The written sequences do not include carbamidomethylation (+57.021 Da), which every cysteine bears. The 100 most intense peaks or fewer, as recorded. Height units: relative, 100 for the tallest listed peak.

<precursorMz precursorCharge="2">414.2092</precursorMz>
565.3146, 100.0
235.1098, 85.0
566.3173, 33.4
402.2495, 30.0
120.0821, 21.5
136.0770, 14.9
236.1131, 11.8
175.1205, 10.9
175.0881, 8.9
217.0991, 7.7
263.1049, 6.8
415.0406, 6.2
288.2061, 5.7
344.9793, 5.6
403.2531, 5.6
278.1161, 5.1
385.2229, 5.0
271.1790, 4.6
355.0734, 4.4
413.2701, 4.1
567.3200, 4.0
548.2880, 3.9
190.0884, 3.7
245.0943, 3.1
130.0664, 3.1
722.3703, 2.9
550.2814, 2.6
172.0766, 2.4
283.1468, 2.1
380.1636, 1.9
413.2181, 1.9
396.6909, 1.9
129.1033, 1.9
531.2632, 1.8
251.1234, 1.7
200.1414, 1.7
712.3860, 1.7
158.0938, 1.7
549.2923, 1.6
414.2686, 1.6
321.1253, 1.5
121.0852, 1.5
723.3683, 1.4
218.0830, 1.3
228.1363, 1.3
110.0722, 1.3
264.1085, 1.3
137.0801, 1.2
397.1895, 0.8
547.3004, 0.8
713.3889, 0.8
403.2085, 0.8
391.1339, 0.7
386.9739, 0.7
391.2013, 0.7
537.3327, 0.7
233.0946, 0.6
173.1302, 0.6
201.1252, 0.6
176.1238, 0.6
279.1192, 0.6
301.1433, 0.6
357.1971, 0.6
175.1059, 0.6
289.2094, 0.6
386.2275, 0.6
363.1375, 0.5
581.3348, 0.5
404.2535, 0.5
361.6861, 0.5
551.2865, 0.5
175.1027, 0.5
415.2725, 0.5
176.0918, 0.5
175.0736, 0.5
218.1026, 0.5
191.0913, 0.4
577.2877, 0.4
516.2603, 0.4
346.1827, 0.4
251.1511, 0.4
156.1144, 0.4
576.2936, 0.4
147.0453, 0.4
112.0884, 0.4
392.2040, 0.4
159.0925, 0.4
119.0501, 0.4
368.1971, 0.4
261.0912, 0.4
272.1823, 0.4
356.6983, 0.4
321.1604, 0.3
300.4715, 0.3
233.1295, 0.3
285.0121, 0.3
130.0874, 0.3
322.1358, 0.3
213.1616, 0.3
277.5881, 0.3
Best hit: DFYNIR
Est. probability: 0.99
Runners-up: none
Precursor mass error: +7.8 ppm | Bond coverage: 5 of 5 | From protein: AMP deaminase 2 (AMPD2, Q01433) | Taxon: Homo sapiens | Precursor neutral mass: 826.404 Da
Fragment ions: 565.3146 [y4], 235.1098 [a2], 566.3173 [y4 isotope], 402.2495 [y3], 120.0821 [imm(F)], 136.0770 [imm(Y)], 236.1131 [a2 isotope], 175.1205 [y1], 263.1049 [b2], 288.2061 [y2], 403.2531 [y3 isotope], 278.1161 [internal YN], 385.2229 [y3-NH3], 271.1790 [y2-NH3], 567.3200 [y4 2nd isotope], 548.2880 [y4-NH3], 245.0943 [b2-H2O], 200.1414 [internal NI-CO], 712.3860 [y5], 158.0938 [y1-NH3], 549.2923 [y4-NH3 isotope], 121.0852 [imm(F) isotope], 228.1363 [internal NI], 264.1085 [b2 isotope], 137.0801 [imm(Y) isotope], 547.3004 [y4-H2O], 713.3889 [y5 isotope], 391.2013 [internal YNI], 176.1238 [y1 isotope], 279.1192 [internal YN isotope], 289.2094 [y2 isotope], 386.2275 [y3-NH3 isotope], 404.2535 [y3 2nd isotope], 112.0884 [imm(R-NH3)], 392.2040 [internal YNI isotope], 272.1823 [y2-NH3 isotope], 356.6983 [y5 2+]

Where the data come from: Organism(s): Homo sapiens. The proteins had been digested by trypsin. For these spectra the fragmentation method was HCD.